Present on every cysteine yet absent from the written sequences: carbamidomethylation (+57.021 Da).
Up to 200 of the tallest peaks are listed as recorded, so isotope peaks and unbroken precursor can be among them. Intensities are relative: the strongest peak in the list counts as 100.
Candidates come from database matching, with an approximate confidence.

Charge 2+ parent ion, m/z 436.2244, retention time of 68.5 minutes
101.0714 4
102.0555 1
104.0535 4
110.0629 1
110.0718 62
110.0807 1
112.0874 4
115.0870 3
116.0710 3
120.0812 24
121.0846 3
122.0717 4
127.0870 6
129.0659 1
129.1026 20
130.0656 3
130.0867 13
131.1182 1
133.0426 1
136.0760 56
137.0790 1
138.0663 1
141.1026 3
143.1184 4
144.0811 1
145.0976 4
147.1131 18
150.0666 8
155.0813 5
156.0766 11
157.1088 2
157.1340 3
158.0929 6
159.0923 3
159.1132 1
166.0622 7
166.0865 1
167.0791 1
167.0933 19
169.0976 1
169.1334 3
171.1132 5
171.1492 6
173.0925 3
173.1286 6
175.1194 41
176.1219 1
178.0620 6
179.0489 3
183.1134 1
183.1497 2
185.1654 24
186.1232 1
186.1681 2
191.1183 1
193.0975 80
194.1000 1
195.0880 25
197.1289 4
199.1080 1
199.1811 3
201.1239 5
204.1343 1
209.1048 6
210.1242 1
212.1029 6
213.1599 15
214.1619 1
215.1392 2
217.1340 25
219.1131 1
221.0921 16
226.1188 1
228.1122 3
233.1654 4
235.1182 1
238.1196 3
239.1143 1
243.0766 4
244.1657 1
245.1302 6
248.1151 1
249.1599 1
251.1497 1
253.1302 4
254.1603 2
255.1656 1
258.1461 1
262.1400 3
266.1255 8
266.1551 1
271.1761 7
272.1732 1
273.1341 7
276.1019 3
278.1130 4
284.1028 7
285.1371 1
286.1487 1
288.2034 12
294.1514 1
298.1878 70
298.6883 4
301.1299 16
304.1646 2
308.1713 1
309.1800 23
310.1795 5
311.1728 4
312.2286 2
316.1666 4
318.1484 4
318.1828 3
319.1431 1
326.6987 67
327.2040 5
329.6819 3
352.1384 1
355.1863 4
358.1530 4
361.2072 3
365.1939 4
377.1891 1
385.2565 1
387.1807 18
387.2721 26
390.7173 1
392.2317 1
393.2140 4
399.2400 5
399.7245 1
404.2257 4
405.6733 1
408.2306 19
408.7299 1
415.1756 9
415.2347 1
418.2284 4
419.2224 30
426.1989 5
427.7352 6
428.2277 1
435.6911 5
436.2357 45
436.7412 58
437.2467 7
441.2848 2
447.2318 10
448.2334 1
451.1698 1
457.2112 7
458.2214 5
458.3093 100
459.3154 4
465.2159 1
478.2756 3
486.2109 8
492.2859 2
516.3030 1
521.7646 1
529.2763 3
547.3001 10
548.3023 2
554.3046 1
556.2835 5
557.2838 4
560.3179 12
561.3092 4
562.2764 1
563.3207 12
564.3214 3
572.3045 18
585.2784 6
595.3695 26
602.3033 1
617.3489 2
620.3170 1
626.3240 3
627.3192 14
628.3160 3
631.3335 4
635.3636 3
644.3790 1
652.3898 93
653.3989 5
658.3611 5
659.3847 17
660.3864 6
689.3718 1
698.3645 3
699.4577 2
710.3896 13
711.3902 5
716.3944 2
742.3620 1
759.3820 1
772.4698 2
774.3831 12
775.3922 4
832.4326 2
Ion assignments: 136.0760 -> imm Y, 217.1340 -> a2, 120.0812 -> imm F, 129.1026 -> y1-H2O, 147.1131 -> y1, 627.3192 -> y5, 710.3896 -> y6-CH4SO, 130.0867 -> y1-NH3, 563.3207 -> y5-CH4SO, 774.3831 -> y6, 457.2112 -> y3, 245.1302 -> b2, 711.3902 -> y6-CH4SO isotope, 556.2835 -> y4, 310.1795 -> y2, 775.3922 -> y6 isotope, 393.2140 -> y3-CH4SO, 104.0535 -> imm M, 404.2257 -> p-CH4SO++, 316.1666 -> b3, 564.3214 -> y5-CH4SO isotope, 121.0846 -> imm F isotope, 492.2859 -> y4-CH4SO, 137.0790 -> imm Y isotope, 415.2347 -> b4, 562.2764 -> b5
Shortlist:
1. PFAVM[Oxidation]YK: 90%
Modifications: oxidation on M5
Molecular formula: C42H62N8O10S
Monoisotopic mass: 870.4310 Da
Backbone bonds with an ion: 6 of 6
Protein: Ribosome production factor 2 homolog (RPF2, A0A1D5PVA3)
Protein positions: 58-64
Observed mass: 870.434 Da

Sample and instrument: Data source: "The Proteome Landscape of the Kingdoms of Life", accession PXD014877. Experimental condition: organism: Gallus gallus; fraction: high-pH fraction 7. Enzyme: trypsin. The instrument in this experiment was Q Exactive; ions were fragmented by HCD.